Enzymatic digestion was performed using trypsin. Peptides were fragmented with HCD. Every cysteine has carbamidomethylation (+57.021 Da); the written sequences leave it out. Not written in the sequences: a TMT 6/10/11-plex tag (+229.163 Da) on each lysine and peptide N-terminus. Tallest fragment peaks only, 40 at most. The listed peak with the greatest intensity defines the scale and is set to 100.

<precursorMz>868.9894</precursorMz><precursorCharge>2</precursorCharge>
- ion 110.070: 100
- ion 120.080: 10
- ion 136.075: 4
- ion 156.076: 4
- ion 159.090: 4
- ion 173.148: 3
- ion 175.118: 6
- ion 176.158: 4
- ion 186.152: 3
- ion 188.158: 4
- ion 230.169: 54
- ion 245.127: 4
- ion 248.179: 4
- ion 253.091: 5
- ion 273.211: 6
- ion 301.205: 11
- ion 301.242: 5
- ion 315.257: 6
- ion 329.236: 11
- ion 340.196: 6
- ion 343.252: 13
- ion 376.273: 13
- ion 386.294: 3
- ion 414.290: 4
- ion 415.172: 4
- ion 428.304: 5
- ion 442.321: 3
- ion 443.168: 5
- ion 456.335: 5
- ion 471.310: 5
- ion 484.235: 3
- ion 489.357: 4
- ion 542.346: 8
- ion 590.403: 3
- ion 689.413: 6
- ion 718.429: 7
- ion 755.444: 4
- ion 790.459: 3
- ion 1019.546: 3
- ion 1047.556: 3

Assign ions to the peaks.
376.273 -> y1+, 489.357 -> y2+, 590.403 -> y3+, 1019.546 -> y7+, 343.252 -> b1+, 456.335 -> b2+, 718.429 -> b4+, 315.257 -> a1+, 120.080 -> imm(F), 230.169 -> whole tag

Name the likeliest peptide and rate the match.
LIFDGNEETLK (0.99)